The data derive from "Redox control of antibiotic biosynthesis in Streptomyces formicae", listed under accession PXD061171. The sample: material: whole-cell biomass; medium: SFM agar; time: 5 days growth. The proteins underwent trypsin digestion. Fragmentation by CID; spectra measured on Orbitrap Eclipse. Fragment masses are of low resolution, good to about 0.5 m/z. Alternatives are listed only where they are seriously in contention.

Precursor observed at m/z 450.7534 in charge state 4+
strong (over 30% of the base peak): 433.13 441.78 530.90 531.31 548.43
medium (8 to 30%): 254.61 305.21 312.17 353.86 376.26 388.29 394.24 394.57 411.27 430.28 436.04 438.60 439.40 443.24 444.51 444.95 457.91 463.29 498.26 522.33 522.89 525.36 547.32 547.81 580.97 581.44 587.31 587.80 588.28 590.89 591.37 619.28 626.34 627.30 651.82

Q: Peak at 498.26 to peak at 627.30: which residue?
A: The match is glutamate (E): gap 129.04, residue mass 129.04.

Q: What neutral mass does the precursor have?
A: The value is 1798.984 Da, the product of (m/z − 1.00728) and 4.

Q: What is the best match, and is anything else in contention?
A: [+304.2071]-ASYDK[+304.2071]ESVHR
Confidence in the match: 0.99

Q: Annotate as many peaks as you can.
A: 312.17 -> y2, 411.27 -> y3, 498.26 -> y4, 627.30 -> y5, 376.26 -> b1, 463.29 -> b2, 626.34 -> b3, 587.31 -> b5²⁺, 651.82 -> b6²⁺

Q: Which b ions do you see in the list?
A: b1, b2, b3, b5 and b6.

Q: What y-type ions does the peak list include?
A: y2, y3, y4 and y5.